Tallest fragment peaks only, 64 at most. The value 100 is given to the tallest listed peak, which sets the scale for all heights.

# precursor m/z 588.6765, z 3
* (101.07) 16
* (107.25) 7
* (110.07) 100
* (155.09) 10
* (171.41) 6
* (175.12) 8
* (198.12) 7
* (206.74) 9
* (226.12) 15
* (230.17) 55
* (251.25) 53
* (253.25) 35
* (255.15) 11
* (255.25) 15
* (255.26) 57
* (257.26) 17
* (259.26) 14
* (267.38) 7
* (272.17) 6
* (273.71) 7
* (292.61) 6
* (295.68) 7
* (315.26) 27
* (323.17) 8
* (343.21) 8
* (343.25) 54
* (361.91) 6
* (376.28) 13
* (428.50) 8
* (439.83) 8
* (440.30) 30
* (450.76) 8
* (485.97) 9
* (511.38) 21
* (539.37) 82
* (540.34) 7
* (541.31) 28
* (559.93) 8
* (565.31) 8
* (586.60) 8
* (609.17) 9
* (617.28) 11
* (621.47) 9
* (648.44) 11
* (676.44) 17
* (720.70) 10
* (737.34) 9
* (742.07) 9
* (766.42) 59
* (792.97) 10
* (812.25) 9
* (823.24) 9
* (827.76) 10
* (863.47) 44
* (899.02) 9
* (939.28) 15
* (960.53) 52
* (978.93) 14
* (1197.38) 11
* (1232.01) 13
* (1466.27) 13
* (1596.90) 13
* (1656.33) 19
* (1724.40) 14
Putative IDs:
- [+229.1629]-LPVHQPPPQPTAPR (0.99)
Molecular formula: C78[13C]4H131N22[15N]O20 | Monoisotopic mass: 1763.0045 Da | Intensity explained: 53% | Backbone bonds with an ion: 11 of 13 | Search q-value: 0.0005 | Organism: Mytilus galloprovincialis
What each peak is:
imm Q	101.07
imm H	110.07
y1	175.12
int. QP	226.12
tag ion	230.17
y2-NH3	255.15
y2	272.17
a1	315.26
int. QPP	323.17
y3	343.21
b1	343.25
b2	440.30
a3	511.38
b3	539.37
y5	541.31
b4	676.44
y7	766.42
y8	863.47
y9	960.53

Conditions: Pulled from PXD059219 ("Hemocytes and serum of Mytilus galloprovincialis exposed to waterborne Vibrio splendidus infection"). Sampled organism(s): Mytilus galloprovincialis. Cleavage enzyme: trypsin. Instrument | LTQ Orbitrap Elite.